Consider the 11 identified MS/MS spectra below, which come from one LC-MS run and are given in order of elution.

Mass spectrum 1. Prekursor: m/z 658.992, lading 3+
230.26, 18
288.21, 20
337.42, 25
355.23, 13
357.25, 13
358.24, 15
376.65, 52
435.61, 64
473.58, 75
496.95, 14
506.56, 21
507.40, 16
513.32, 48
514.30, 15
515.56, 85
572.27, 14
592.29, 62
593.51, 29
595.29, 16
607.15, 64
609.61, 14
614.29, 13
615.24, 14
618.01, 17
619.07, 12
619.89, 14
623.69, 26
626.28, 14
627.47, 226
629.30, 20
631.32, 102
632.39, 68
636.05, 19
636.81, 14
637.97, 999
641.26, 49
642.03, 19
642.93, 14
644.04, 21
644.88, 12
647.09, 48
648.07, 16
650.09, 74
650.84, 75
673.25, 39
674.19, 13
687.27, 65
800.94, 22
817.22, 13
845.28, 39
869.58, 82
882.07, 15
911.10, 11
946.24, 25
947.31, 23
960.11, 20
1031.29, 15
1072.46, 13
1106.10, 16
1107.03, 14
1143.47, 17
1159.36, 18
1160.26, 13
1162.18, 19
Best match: [+229.1629]-SQM[+15.9949]PQEC[+57.0215]PVC[+57.0215]HK[+229.1629]
Estimated probability: 0.90
Lower-ranked matches: none
Theoretical neutral mass: 1973.9527 Da; Share of listed intensity explained: 14%; Bond coverage: 6 of 11
Assignments:
mz,ion
337.42,y3 2+
513.32,y2
514.30,y2 isotope
515.56,y6 2+
592.29,b3
644.04,y8 2+
673.25,y3
674.19,y3 isotope
869.58,y5
946.24,b6

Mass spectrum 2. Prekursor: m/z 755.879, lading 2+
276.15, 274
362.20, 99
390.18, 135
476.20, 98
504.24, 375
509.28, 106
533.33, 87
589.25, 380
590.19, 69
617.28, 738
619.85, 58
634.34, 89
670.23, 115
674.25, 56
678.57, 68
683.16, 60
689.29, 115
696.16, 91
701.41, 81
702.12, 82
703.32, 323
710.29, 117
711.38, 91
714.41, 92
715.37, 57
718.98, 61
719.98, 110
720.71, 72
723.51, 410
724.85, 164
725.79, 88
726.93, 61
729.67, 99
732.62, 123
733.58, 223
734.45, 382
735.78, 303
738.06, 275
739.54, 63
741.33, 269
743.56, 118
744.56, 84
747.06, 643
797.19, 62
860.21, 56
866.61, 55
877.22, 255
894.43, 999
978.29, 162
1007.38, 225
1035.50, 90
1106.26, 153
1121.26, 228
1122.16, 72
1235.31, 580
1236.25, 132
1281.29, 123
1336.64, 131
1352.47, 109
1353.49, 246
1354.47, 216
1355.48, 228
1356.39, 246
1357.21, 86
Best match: [+229.1629]-C[+57.0215]NLPYTGAETR
Estimated probability: 0.99
Lower-ranked matches: none
Theoretical neutral mass: 1509.7449 Da; Share of listed intensity explained: 53%; Bond coverage: 10 of 10
Assignments:
mz,ion
276.15,y2
362.20,a1
390.18,b1
476.20,y4 or a2
504.24,b2 or y9 2+
533.33,y5
589.25,a3
617.28,b3
634.34,y6
696.16,b4-H2O
714.41,b4
747.06,parent-H2O 2+
797.19,y7
860.21,b5-NH3
877.22,b5 or y8-NH3
894.43,y8
978.29,b6
1007.38,y9
1035.50,b7
1106.26,b8
1121.26,y10
1122.16,y10 isotope
1235.31,b9
1236.25,b9 isotope
1336.64,b10

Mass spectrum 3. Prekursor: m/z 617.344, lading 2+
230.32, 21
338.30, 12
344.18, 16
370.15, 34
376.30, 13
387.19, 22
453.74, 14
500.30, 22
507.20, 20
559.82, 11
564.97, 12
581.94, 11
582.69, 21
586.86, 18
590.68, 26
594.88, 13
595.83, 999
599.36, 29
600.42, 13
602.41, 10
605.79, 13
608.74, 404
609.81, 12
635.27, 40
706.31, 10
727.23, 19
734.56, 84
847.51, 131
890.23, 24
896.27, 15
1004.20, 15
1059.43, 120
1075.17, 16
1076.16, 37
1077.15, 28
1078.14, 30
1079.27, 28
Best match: [+229.1629]-NYQVLPDR
Estimated probability: 0.99
Lower-ranked matches: none
Theoretical neutral mass: 1232.6716 Da; Share of listed intensity explained: 39%; Bond coverage: 5 of 7
Assignments:
mz,ion
370.15,y3-NH3
387.19,y3
500.30,y4
507.20,b2
599.36,y5
600.42,y5 isotope
608.74,parent-H2O 2+
635.27,b3
734.56,b4
847.51,b5
1059.43,b7

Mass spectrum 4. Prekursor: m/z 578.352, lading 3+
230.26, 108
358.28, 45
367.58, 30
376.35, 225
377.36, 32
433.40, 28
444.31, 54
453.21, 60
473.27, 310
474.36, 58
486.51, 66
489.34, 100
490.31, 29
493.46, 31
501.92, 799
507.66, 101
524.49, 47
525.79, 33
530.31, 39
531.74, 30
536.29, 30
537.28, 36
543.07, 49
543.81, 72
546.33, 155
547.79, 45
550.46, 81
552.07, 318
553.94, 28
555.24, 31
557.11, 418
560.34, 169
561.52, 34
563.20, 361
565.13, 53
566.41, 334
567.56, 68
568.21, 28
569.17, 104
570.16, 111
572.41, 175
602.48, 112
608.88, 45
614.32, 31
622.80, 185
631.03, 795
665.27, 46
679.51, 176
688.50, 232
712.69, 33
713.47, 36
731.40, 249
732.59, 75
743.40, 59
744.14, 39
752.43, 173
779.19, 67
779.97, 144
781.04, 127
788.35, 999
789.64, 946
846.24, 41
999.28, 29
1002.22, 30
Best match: [+229.1629]-QDGK[+229.1629]DEIIK[+229.1629]
Estimated probability: 0.99
Lower-ranked matches: none
Theoretical neutral mass: 1732.0339 Da; Share of listed intensity explained: 41%; Bond coverage: 8 of 8
Assignments:
mz,ion
376.35,y1
377.36,y1 isotope
444.31,b4 2+
473.27,b2
474.36,b2 isotope
489.34,y2
490.31,y2 isotope
501.92,b5 2+
530.31,b3
566.41,b6 2+
572.41,parent-H2O 3+
602.48,y3
622.80,b7 2+
631.03,y7 2+
679.51,b8 2+ or y8-H2O 2+
688.50,y8 2+
731.40,y4
732.59,y4 isotope

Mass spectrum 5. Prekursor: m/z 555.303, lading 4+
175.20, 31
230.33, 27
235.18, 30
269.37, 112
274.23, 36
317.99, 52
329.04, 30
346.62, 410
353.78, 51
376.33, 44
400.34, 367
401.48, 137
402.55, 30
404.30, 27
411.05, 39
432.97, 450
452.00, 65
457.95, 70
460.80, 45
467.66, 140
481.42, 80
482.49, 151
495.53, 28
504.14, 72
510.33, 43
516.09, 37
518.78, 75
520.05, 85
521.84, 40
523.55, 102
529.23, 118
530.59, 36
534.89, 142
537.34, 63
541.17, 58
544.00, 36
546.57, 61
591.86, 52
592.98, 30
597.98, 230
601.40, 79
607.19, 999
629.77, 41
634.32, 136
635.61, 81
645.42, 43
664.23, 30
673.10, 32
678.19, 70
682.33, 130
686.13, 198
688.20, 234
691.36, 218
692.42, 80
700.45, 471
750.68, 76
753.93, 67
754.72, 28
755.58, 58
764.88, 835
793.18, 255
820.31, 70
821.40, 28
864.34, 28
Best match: [+229.1629]-K[+229.1629]YGGPPPGWEGPHPQR
Estimated probability: 0.99
Lower-ranked matches: none
Theoretical neutral mass: 2217.1849 Da; Share of listed intensity explained: 58%; Bond coverage: 8 of 15
Assignments:
mz,ion
175.20,y1
269.37,y4 2+
346.62,y6 2+
400.34,y3
401.48,y3 isotope
432.97,b4 2+
481.42,b5 2+
537.34,y4
597.98,b8-H2O 2+
607.19,b8 2+ or b13 3+
634.32,y5
682.33,b15 3+
691.36,y6
692.42,y6 isotope
764.88,b10 2+
793.18,b11 2+
820.31,y7
821.40,y7 isotope

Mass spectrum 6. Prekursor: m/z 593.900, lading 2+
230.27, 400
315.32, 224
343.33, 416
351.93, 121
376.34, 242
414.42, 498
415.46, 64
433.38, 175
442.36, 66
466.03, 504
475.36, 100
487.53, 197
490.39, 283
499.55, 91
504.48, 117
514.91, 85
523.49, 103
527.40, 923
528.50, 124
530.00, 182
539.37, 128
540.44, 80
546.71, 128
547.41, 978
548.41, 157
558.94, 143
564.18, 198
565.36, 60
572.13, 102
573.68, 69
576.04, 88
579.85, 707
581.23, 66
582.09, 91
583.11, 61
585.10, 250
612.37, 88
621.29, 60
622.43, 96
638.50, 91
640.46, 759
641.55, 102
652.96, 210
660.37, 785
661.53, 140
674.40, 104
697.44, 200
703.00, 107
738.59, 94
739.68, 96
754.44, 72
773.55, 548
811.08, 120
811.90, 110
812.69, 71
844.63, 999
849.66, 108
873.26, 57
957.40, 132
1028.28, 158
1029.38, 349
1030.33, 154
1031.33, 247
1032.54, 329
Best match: [+229.1629]-IALLGGGK[+229.1629]
Estimated probability: 0.99
Lower-ranked matches: none
Theoretical neutral mass: 1185.7851 Da; Share of listed intensity explained: 55%; Bond coverage: 7 of 7
Assignments:
mz,ion
315.32,a1
343.33,b1
376.34,y1
414.42,b2
415.46,b2 isotope
433.38,y2
490.39,y3
527.40,b3
528.50,b3 isotope
547.41,y4
548.41,y4 isotope
585.10,parent-H2O 2+
622.43,b4-H2O
640.46,b4
641.55,b4 isotope
660.37,y5
661.53,y5 isotope
697.44,b5
754.44,b6
773.55,y6
844.63,y7

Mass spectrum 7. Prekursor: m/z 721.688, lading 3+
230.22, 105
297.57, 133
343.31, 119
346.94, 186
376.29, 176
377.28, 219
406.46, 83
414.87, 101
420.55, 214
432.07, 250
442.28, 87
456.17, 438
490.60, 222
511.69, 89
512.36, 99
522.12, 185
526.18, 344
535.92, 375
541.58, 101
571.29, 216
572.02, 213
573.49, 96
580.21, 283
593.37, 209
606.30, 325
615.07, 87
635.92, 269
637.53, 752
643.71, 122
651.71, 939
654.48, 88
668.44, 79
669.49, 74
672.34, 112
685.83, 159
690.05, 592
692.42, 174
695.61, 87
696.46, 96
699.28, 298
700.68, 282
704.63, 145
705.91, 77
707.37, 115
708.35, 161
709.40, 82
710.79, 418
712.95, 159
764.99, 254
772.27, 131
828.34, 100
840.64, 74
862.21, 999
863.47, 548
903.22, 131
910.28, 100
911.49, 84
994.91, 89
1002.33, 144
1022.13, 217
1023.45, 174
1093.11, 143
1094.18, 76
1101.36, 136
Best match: [+229.1629]-LLHVFAC[+57.0215]AC[+57.0215]PGC[+57.0215]STGGAR
Estimated probability: 0.99
Lower-ranked matches: none
Theoretical neutral mass: 2162.0386 Da; Share of listed intensity explained: 37%; Bond coverage: 10 of 17
Assignments:
mz,ion
346.94,b4 2+
432.07,y9 2+
456.17,b2
511.69,y10 2+
535.92,b7 2+
571.29,b8 2+
593.37,b3
651.71,b9 2+
692.42,b4
708.35,y7
709.40,y7 isotope
764.99,y8
862.21,y9
910.28,b6
994.91,b17 2+
1022.13,y10
1093.11,y11
1094.18,y11 isotope

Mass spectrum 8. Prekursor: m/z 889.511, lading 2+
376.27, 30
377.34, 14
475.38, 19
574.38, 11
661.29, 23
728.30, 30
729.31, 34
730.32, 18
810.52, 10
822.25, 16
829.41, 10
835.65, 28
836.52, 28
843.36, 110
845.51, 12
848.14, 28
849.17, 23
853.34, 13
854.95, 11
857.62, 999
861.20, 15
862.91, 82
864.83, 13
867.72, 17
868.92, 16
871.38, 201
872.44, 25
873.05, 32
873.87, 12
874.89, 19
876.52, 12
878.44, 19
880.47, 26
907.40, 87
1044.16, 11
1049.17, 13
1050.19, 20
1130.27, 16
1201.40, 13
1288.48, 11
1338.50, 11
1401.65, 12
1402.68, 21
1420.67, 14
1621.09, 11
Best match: [+229.1629]-M[+15.9949]LSASGDPISVVK[+229.1629]
Estimated probability: 0.99
Lower-ranked matches: none
Theoretical neutral mass: 1777.0061 Da; Share of listed intensity explained: 19%; Bond coverage: 3 of 12
Assignments:
mz,ion
376.27,y1
661.29,y4
871.38,y6
872.44,y6 isotope
880.47,parent-H2O 2+
907.40,b7
1402.68,b12

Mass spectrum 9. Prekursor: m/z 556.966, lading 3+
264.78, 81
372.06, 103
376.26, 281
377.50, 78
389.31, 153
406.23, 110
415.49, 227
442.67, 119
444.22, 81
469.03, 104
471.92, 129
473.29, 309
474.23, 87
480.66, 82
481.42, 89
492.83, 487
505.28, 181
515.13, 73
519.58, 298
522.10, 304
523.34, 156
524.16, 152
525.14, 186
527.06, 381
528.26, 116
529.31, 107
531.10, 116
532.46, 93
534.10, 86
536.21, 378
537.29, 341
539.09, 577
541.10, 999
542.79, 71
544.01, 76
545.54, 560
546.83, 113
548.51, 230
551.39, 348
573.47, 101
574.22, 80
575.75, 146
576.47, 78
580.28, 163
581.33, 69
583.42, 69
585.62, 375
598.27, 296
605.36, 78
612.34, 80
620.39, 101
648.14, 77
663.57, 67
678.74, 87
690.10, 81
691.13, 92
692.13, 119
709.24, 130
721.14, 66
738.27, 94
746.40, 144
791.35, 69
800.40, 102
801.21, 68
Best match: [+229.1629]-LFDHSMEGFK[+229.1629]
Estimated probability: 0.99
Lower-ranked matches: none
Theoretical neutral mass: 1667.8747 Da; Share of listed intensity explained: 19%; Bond coverage: 5 of 9
Assignments:
mz,ion
376.26,y1
415.49,b5 2+
480.66,b6 2+
505.28,y2-H2O
536.21,b7-H2O 2+
545.54,b7 2+
580.28,y3
581.33,y3 isotope
605.36,b3
709.24,y4

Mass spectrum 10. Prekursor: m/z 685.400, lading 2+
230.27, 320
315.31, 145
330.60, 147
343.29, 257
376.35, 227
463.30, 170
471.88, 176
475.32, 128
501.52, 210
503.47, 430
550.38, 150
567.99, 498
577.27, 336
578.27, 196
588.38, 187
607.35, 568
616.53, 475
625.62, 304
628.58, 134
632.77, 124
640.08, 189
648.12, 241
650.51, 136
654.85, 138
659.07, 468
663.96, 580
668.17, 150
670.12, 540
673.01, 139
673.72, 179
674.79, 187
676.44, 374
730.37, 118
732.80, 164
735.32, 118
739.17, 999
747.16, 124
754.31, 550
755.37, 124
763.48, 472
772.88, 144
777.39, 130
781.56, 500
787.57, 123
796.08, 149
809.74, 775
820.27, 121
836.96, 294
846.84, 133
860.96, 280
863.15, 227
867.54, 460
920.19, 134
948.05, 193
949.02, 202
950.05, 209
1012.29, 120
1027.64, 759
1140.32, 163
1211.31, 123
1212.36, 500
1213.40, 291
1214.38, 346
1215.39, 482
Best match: [+229.1629]-LC[+57.0215]LFGSSK[+229.1629]
Estimated probability: 0.99
Lower-ranked matches: none
Theoretical neutral mass: 1368.7841 Da; Share of listed intensity explained: 30%; Bond coverage: 7 of 7
Assignments:
mz,ion
315.31,a1
343.29,b1
376.35,y1
463.30,y2
475.32,a2
503.47,b2
550.38,y3
588.38,a3
607.35,y4
616.53,b3
676.44,parent-H2O 2+
754.31,y5
755.37,y5 isotope
763.48,b4
867.54,y6
1027.64,y7

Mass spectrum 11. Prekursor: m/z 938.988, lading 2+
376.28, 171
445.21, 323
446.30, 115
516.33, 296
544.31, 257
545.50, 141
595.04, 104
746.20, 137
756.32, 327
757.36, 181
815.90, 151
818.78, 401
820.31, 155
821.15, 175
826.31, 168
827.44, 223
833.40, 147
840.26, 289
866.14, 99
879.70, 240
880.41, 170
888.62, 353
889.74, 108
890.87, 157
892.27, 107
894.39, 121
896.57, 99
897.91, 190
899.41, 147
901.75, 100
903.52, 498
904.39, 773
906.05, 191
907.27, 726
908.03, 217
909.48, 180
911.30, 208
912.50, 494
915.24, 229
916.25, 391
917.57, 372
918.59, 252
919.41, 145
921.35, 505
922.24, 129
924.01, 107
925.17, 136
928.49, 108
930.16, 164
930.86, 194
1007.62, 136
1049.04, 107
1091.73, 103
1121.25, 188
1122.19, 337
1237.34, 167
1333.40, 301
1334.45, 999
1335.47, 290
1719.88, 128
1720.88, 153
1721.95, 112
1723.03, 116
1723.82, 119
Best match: [+229.1629]-TNVPDFFYC[+57.0215]QK[+229.1629]
Estimated probability: 0.90
Lower-ranked matches: none
Theoretical neutral mass: 1875.9595 Da; Share of listed intensity explained: 19%; Bond coverage: 6 of 10
Assignments:
mz,ion
376.28,y1
445.21,b2
446.30,b2 isotope
516.33,a3
544.31,b3
756.32,b5
757.36,b5 isotope
827.44,y4
903.52,b6
930.16,parent-H2O 2+
1333.40,y8

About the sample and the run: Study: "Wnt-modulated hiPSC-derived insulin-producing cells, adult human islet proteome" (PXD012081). Species of origin: Homo sapiens. The study tests whether modulating Wnt signalling (WNT3A, WNT4, WNT5A, WNT5B, WNT5A plus WNT5B, or the tankyrase inhibitor G007-LK) helps hiPSC-derived stage 7 insulin-producing cells mature toward adult human islets. Cells from three hiPSC lines at stages S6, S7 day 7, S7 day 14 and Wnt-modulated S7 cells, together with pooled adult human islets, were compared by TMT 11-plex global proteomics. Each LC-MS run is one basic-pH fraction of a multiplexed pool, so each run holds all conditions. Sample conditions: run type: fraction series; material: hiPSC-derived pancreatic endocrine cells and adult pancreatic islets (mixed in TMT pool); extract: basic pH reversed-phase peptide fraction. The digesting enzyme was trypsin. Acquisition: CID on Orbitrap Fusion. Fragment tolerance: 0.5 m/z.